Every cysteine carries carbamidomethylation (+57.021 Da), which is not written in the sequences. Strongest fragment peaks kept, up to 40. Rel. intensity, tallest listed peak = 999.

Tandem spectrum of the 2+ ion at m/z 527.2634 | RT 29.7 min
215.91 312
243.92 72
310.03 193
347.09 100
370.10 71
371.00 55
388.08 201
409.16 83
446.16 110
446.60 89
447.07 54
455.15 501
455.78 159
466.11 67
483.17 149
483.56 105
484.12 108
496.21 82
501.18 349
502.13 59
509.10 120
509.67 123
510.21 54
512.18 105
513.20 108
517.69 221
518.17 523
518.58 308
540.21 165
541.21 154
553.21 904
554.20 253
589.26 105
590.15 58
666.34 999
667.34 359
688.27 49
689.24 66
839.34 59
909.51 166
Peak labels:
310.03: y2
370.10: b4-H2O
388.08: b4
409.16: y3
446.16: y8-H2O^2
455.15: y8^2
483.17: b5-H2O
496.21: y4
501.18: b5
502.13: b5 iso1
518.17: prec-H2O^2
540.21: b6-H2O
553.21: y5
554.20: y5 iso1
666.34: y6
667.34: y6 iso1
909.51: y8
Possible peptides:
#1 SGN(+0.98)QLGSVYK, strong, 85%
#2 SGNQ(+0.98)LGSVYK, very weak, 15%
The doubt is over which residue is modified.
Mods: deamidation on N3
Chemical formula: C45H72N12O17
Theoretical neutral mass: 1052.5138 Da
Bonds covered: 6 of 9
Order not fixed by the main ion series: S1-G2, N3-Q4, Y9-K10

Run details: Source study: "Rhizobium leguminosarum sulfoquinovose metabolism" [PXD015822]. The biological material was derived from Rhizobium cf. leguminosarum. The sample: material: whole cell lysate; treatment: sulfoquinovose. The proteins underwent trypsin digestion. How were the spectra acquired? On LTQ Orbitrap Elite, using CID. Fragment tolerance: 0.5 m/z.